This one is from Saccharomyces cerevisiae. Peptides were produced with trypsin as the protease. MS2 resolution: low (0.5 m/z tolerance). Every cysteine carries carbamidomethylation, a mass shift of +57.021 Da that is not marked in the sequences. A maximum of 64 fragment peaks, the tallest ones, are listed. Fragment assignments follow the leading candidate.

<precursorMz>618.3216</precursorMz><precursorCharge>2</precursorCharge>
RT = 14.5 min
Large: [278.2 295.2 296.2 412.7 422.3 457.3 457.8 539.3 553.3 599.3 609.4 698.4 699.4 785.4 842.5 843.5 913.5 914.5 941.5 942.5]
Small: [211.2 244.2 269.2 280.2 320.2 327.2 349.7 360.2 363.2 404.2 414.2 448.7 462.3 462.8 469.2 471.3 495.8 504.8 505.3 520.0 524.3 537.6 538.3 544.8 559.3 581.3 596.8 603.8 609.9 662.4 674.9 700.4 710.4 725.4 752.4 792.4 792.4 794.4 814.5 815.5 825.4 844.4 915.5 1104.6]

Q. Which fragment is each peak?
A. 295.2 -> y2+, 538.3 -> y5+, 599.3 -> b5+, 698.4 -> b6+, 785.4 -> b7+, 842.5 -> b8+, 941.5 -> b9+, 471.3 -> b9++, 1104.6 -> b10+, 278.2 -> y2-NH3+, 211.2 -> b2-NH3+, 581.3 -> b5-H2O+, 825.4 -> b8-NH3+, 457.3 -> a4+, 814.5 -> a8+, 913.5 -> a9+, 609.4 -> prec-H2O++, 699.4 -> b6+ 13C, 843.5 -> b8+ 13C, 942.5 -> b9+ 13C

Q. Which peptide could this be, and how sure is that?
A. ARQENVSGVYL
Reliability: very strong, 99%